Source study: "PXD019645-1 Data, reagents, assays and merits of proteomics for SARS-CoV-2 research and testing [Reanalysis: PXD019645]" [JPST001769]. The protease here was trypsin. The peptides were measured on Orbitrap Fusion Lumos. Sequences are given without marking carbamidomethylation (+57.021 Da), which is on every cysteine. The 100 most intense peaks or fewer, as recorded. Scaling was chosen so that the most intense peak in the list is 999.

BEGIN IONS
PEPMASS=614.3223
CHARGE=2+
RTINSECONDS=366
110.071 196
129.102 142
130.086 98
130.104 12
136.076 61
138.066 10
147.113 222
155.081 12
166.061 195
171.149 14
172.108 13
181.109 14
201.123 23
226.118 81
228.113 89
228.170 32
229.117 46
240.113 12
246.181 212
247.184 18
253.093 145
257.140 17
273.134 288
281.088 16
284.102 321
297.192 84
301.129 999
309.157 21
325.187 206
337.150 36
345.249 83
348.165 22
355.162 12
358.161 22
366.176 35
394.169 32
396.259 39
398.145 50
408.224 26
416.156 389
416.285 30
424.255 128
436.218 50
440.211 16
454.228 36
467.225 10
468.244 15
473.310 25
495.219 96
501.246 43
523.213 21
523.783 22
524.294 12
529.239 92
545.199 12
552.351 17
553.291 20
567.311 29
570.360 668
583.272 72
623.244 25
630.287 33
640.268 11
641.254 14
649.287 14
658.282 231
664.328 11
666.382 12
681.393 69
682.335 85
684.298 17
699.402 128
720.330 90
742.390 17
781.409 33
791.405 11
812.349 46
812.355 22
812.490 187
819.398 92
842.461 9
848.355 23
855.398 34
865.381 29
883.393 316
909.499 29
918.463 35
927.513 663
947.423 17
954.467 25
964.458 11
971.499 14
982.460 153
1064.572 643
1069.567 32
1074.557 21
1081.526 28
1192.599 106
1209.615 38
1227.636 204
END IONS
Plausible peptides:
#1 YHDIEPGAVVK: confident
PTMs: none | Monoisotopic mass: 1226.6295 Da | Error: +0.4 ppm | Backbone bonds with an ion: 10 of 10 | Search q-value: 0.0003
Identified fragments: 110.071: imm. H; 129.102: y1-18; 130.086: y1-17; 130.104: y1-18 isotope; 136.076: imm. Y; 147.113: y1; 155.081: int. PG; 201.123: int. DI-28; 226.118: int. PGA; 228.170: y2-18; 229.117: int. DI; 246.181: y2; 247.184: y2 isotope; 253.093: int. HD; 273.134: a2; 301.129: b2; 325.187: int. PGAV; 345.249: y3; 355.162: int. EPGA; 358.161: int. DIE; 366.176: int. HDI; 398.145: b3-18; 416.156: b3; 416.285: y4; 424.255: int. PGAVV; 473.310: y5; 495.219: int. HDIE; 501.246: a4; 523.783: y10-18^2; 529.239: b4; 570.360: y6; 630.287: a5; 640.268: b5-18; 658.282: b5; 681.393: y7-18; 699.402: y7; 812.355: b7; 812.490: y8; 855.398: a8; 865.381: b8-18; 883.393: b8; 909.499: y9-18; 927.513: y9; 954.467: a9; 964.458: b9-18; 982.460: b9; 1064.572: y10; 1081.526: b10; 1227.636: precursor